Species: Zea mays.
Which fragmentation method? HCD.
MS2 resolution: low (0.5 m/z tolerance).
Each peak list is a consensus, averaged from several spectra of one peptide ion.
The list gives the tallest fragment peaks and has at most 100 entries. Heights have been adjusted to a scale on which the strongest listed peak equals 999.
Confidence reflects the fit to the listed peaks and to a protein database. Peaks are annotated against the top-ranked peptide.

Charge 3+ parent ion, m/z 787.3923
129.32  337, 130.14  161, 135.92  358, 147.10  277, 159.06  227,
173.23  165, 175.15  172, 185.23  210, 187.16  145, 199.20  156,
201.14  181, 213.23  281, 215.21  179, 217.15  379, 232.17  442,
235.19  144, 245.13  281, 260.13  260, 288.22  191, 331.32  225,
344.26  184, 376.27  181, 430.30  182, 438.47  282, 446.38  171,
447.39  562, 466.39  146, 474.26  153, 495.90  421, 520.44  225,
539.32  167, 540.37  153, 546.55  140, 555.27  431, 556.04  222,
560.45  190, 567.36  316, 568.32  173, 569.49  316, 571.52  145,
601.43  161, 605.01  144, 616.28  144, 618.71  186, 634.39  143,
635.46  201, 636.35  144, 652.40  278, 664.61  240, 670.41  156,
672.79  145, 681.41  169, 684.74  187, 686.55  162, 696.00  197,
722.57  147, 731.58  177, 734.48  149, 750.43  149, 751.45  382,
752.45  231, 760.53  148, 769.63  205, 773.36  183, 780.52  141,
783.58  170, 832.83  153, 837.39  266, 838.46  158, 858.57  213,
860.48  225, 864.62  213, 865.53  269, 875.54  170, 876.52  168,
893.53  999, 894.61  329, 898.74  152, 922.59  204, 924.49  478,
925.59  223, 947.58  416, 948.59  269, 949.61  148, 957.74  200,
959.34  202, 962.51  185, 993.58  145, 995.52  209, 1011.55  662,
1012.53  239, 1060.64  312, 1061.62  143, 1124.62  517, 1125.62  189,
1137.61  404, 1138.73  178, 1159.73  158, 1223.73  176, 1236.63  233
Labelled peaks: b8 at 893.53 | y9 at 1011.55 | b8²⁺ at 447.39 | y10 at 1124.62 | y8 at 924.49 | a2 at 232.17 | b9²⁺ at 495.90 | b10 at 1137.61 | b8 13C at 894.61 | b5 at 567.36 | b10²⁺ at 569.49 | y1 at 147.10 | a8 at 865.53 | y7 at 837.39 | b2 at 260.13 | y9 13C at 1012.53 | b11 at 1236.63 | y4 at 520.44 | y8 13C at 925.59 | y5 at 635.46 | y10 13C at 1125.62 | a9 at 962.51 | b4 at 430.30 | b10 13C at 1138.73 | y11 at 1223.73 | a5 at 539.32 | y7 13C at 838.46 | y6 at 750.43
Proposed sequence: C[Carbamidomethyl]VAVHPTQPFVISSSDDM[Oxidation]LIK (prob. 99%)
Modifications: carbamidomethylation on C1 and oxidation on M18
Chemical formula: C103H166N26O33S2
Calculated monoisotopic mass: 2359.1552 Da
Bonds covered: 14 of 20
Order not shown by the fragments: C1-V2, A3-V4, P6-Q8, M18-I20